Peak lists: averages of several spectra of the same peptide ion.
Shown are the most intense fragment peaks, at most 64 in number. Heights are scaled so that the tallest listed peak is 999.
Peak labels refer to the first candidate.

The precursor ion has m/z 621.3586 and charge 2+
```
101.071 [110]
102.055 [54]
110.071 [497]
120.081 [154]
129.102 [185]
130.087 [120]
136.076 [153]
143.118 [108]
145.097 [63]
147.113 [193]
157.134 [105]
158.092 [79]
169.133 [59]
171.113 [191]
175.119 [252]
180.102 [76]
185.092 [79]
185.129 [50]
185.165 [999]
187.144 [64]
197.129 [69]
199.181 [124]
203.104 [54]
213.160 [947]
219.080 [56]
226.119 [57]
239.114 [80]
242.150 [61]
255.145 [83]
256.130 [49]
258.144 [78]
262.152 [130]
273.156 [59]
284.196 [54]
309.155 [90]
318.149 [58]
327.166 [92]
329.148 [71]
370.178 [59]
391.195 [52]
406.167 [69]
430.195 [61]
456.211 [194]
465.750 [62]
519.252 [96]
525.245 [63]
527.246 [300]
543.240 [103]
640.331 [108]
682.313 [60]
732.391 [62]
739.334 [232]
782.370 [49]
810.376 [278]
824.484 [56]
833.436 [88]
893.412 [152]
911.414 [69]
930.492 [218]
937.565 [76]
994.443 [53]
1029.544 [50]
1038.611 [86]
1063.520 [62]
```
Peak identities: 147.113 [y1], 732.391 [y6], 833.436 [y7], 930.492 [y8], 465.750 [y8++], 213.160 [b2], 129.102 [y1-H2O], 130.087 [y1-NH3], 258.144 [y2-NH3], 185.165 [a2], 309.155 [PTQ-H2O internal], 327.166 [PTQ internal], 543.240 [PTQE[Oxidation]A internal], 101.071 [immonium Q]
Suggested sequence: VLVPTQE[Oxidation]AIQK
Conf.: 0.99
PTMs: oxidation on E7; Matched intensity: 39%; Backbone bonds with an ion: 5 of 10; Taxon: Escherichia coli; Order not shown by the fragments: V1-L2, Q6-Q10

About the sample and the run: This sample is of Escherichia coli origin. Precursor fragmentation: HCD.